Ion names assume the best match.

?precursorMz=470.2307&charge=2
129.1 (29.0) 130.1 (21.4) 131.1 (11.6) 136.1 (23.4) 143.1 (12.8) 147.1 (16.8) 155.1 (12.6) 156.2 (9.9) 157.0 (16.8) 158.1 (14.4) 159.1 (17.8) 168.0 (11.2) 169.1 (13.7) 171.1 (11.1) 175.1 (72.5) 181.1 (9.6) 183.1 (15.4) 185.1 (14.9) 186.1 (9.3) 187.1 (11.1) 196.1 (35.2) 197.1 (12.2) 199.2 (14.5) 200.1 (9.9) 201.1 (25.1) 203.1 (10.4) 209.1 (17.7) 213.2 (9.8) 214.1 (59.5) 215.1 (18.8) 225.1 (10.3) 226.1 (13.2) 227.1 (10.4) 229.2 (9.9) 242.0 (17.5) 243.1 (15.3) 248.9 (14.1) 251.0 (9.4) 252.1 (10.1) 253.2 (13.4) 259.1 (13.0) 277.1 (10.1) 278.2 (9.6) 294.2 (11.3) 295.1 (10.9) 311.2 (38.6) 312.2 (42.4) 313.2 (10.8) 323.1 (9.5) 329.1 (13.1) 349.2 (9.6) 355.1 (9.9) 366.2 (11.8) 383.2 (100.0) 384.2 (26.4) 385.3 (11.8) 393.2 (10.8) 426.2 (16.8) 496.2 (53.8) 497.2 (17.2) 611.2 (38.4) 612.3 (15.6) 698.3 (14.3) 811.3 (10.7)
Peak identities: no assignments
Ranking: unidentified
Precursor neutral mass: 938.447 Da

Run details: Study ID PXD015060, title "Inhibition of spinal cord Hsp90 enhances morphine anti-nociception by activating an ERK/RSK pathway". Sample origin: Mus musculus. The sample: material: spinal cord lysate; extract: SDS-PAGE gel slice, in-gel trypsin digest. Instrument: Orbitrap Fusion Lumos. Fragments were measured at unit resolution, so match them within 0.5 m/z.